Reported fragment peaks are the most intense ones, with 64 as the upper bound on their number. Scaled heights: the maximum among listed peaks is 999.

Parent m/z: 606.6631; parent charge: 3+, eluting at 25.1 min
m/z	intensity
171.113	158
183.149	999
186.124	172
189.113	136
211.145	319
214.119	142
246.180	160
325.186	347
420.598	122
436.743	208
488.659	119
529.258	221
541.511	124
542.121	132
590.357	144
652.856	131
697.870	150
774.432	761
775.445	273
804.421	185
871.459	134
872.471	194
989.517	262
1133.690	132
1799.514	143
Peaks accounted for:
ion	m/z
y2 +VK	246.180
y6	590.357
y8 +PS	774.432
y10 +NT	989.517
y13++ +NYK	697.870
y15++ +NV	804.421
b2 +PL	211.145
b3 +N	325.186
a2	183.149
int GL	171.113
int NV-CO	186.124
int NV	214.119
int PSSSGL	529.258
Interpretation: PLNVNYKNTPSSSGLVK
Estimated probability: 90%
PTMs: none
Mass error: -0.5 ppm
Intensity explained: 69%
Cleavages seen: 7 of 16
Neutral mass: 1816.967 Da
Specificity: one end was not made by the enzyme
Stretches of unproven order: P1-L2, N5-K7, N8-T9, P10-S11, S12-L15, V16-K17

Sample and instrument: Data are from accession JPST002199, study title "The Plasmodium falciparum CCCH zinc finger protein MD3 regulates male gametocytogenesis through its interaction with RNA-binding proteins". Recorded for this sample: organism: Plasmodium falciparum. Cleaved with trypsin. Fragmentation was carried out by HCD.